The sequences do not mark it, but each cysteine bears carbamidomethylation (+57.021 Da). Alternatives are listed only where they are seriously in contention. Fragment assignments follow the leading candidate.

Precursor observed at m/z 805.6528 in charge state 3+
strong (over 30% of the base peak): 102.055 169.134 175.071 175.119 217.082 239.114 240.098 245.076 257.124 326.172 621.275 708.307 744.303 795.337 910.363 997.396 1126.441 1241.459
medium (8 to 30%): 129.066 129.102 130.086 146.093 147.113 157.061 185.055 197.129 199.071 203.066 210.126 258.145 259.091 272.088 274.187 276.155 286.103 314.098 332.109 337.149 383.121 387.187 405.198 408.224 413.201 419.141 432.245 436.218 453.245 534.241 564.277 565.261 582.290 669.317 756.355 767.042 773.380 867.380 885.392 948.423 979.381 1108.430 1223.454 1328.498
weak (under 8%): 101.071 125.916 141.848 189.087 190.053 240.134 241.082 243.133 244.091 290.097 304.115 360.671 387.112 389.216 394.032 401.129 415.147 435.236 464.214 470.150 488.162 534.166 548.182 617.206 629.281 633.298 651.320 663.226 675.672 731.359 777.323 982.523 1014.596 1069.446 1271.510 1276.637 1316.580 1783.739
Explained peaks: y1 (147.113), y2 (276.155), y3 (405.198), y4 (534.241), y5 (621.275), y6 (708.307), y7 (795.337), y8 (910.363), y9 (997.396), y10 (1126.441), y11 (1241.459), y12 (1328.498), b2 (257.124), b4 (453.245), b5 (582.290), b6 (669.317), b7 (756.355), b8 (885.392), y1-H2O (129.102), y1-NH3 (130.086), y2-H2O (258.145), y3-H2O (387.187), y7-H2O (777.323), y9-H2O (979.381), y10-H2O (1108.430), y11-H2O (1223.454), b2-H2O (239.114), b2-NH3 (240.098), b3-NH3 (337.149), b4-H2O (435.236), b4-NH3 (436.218), b5-H2O (564.277), b5-NH3 (565.261), b8-H2O (867.380), b10-H2O (1069.446), b12-H2O (1271.510), a1 (101.071), internal SS-H2O (157.061), internal PV-CO (169.134), internal SS (175.071), internal DS-H2O (185.055), internal ES-CO (189.087), internal PV (197.129), internal ES-H2O (199.071), internal DS (203.066), internal ES (217.082), internal EE-H2O (241.082), internal ED (245.076), internal EE (259.091), internal DSS-H2O (272.088), internal ESS-H2O (286.103), internal DSS (290.097), internal ESS (304.115), internal SED-H2O (314.098), internal PVE (326.172), internal SED (332.109), internal PVES (413.201), internal SSED (419.141), internal PVESSE (629.281), imm(E) (102.055)
Peptide candidates:
  QQPVESSEDSSDESDSSSEEEK (confidence 99%)
Monoisotopic mass: 2413.9365 Da; Precursor mass error: +0.0 ppm; Bond coverage: 18 of 21; Protein match: Nucleolar and coiled-body phosphoprotein 1 (NOLC1, Q14978); Protein's organism: Homo sapiens; Observed mass: 2413.937 Da; Order not fixed by the main ion series: P3-V4, D9-S10

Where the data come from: The biological source of the sample is Homo sapiens. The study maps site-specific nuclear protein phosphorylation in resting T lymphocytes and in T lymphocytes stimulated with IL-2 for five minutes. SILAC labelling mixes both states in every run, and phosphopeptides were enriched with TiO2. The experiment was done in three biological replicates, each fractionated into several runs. Protein digestion was performed with trypsin. Fragmentation = HCD.